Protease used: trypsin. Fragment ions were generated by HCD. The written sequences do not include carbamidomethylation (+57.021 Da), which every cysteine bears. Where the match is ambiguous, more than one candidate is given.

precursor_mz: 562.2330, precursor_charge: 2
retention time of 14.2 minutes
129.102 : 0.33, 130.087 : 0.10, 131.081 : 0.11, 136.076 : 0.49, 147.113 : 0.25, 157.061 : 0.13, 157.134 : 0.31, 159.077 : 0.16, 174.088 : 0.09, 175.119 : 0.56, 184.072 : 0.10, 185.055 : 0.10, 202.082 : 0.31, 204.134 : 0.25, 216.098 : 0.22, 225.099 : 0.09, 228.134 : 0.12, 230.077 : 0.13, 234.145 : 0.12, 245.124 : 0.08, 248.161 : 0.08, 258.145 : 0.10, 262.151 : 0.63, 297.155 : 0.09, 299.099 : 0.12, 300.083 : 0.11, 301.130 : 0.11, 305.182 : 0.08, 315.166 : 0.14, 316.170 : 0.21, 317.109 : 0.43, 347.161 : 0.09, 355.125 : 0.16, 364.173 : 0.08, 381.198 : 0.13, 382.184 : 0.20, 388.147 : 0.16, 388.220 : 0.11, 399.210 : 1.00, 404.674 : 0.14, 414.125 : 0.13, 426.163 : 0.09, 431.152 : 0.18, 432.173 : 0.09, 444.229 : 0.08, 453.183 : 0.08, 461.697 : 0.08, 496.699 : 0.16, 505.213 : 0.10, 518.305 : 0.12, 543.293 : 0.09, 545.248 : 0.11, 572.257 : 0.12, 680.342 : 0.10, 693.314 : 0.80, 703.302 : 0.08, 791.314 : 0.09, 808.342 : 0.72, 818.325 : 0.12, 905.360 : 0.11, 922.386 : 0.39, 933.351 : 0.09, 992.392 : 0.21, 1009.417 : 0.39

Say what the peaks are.
y1	175.12
y2	262.15
y3	399.21
y5	693.31
y5++	347.16
y6	808.34
y6++	404.67
y7	922.39
y7++	461.70
y8	1009.42
y8++	505.21
b2	202.08
b4	431.15
y2-NH3	245.12
y3-H2O	381.20
y3-NH3	382.18
y4-NH3	545.25
y6-NH3	791.31
y7-NH3	905.36
y7-NH3++	453.18
y8-NH3	992.39
y8-NH3++	496.70
b2-H2O	184.07
b3-NH3	299.10
b4-NH3	414.13
a2	174.09
internal-HS	225.10
internal-ND	230.08
internal-YH	301.13
internal-SND	317.11
internal-MYH	432.17
imm(Y)	136.08

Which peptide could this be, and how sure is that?
(carb)-ASNDMYHSR
Chance of being right: 99%